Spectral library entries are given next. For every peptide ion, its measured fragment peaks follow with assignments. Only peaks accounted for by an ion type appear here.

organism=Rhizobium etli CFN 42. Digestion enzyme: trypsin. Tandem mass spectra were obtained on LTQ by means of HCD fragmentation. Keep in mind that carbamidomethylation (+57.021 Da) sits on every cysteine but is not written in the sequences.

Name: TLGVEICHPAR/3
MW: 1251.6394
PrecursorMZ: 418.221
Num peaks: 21
110.072 158 imm(H)
112.087 39 imm(R-NH3)
158.093 140 y1-NH3
175.119 999 y1
187.145 603 a2
197.129 36 b2-H2O
215.140 124 b2
246.157 36 y2
286.140 90 internal GVE
320.654 33 y5++
343.210 196 y3
377.196 35 y6++
432.713 60 y7-H2O++
441.719 36 y7++
480.269 163 y4
519.762 53 y9++
623.280 507 y5-NH3
640.299 247 y5
753.384 154 y6
864.415 33 y7-H2O
882.427 202 y7
Estimated probability: 0.99

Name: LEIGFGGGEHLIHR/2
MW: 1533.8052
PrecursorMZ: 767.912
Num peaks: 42
110.072 51 imm(H)
120.081 92 imm(F)
159.077 132 internal GE-CO
171.113 46 internal IG
175.120 440 y1
187.072 49 internal GE
215.140 337 a2
223.156 58 internal HL-CO
243.135 754 b2
251.151 36 internal HL
300.156 60 internal EIG
312.179 374 y2
318.182 51 internal IGF
356.220 51 b3
413.240 76 b4
425.263 240 y3
447.225 81 internal EIGF
459.751 53 y8++
488.261 187 y9++
538.348 143 y4
561.795 215 y10++
590.306 542 y11++
637.842 74 y12-H2O++
646.848 864 y12++
675.407 213 y5
702.365 88 y13-H2O++
711.370 103 y13++
758.908 79 precursor-H2O++
759.411 134 precursor-H2O++ isotope
804.452 59 y6
861.474 122 y7
918.493 296 y8
975.514 999 y9
997.477 111 b10
1082.571 68 a11
1110.562 136 b11
1122.584 377 y10
1162.584 49 y11-NH3
1179.605 914 y11
1223.646 140 b12
1292.689 314 y12
1360.707 88 b13
Estimated probability: 0.99

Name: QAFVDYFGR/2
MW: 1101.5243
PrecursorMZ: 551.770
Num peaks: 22
120.081 439 imm(F)
136.076 183 imm(Y)
172.109 174 a2
175.120 223 y1
182.093 261 b2-H2O
183.077 53 b2-NH3
200.104 143 b2
215.103 38 internal VD
219.150 226 internal FV-CO
232.141 106 y2
247.145 81 internal FV
329.162 92 b3-H2O
330.145 129 b3-NH3
347.172 119 b3
379.210 164 y3
428.227 42 b4-H2O
542.274 527 y4
542.766 615 precursor-H2O++
657.301 999 y5
756.369 493 y6
903.438 825 y7
974.476 158 y8
Estimated probability: 0.99

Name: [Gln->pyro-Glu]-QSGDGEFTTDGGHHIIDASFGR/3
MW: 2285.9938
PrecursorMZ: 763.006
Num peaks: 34
110.072 84 imm(H)
120.081 96 imm(F)
171.077 65 a2
173.056 59 internal GD
175.119 269 y1
181.061 63 b2-H2O
187.072 180 internal GE
199.072 96 b2
230.078 236 internal GDG
232.141 75 y2
249.123 57 internal FT
302.099 64 internal DGE
371.121 277 b4
410.132 104 b5-H2O
428.142 436 b5
466.241 59 y4
508.272 86 y9++
537.279 390 y5
539.175 261 b6-H2O
557.185 295 b6
576.801 78 y10++
633.822 372 y12++
652.307 242 y6
691.336 272 y13++
732.854 92 y14-H2O++
741.859 627 y14++
765.391 415 y7
783.377 124 y15-H2O++
792.381 998 y15++
865.918 999 y16++
878.476 283 y8
930.438 118 y17++
958.949 188 y18++
1015.534 440 y9
Estimated probability: 0.99

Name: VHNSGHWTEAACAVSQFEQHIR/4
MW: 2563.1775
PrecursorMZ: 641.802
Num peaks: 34
110.072 196 imm(H)
120.081 163 imm(F)
133.043 146 imm(C(cam))
159.092 313 imm(W)
175.119 334 y1
209.140 107 a2
237.135 492 b2
288.204 161 y2
409.690 98 b7++
415.223 111 y6++
425.262 192 y3
522.765 271 y8++
524.734 169 b9++
553.322 231 y4
560.253 354 b10++
595.771 336 b11++
617.036 127 y21++++
617.287 111 y21++++ isotope
632.287 205 b6
675.787 295 b12++
682.365 345 y5
711.307 349 b13++
723.355 95 y12++
758.871 105 y13++
776.691 110 y20+++
829.433 642 y6
873.919 161 y15++
940.465 106 y7-NH3
957.492 287 y7
1027.499 139 y8-NH3
1044.524 999 y8
1143.590 208 y9
1190.534 114 b11
1214.631 100 y10
Estimated probability: 0.99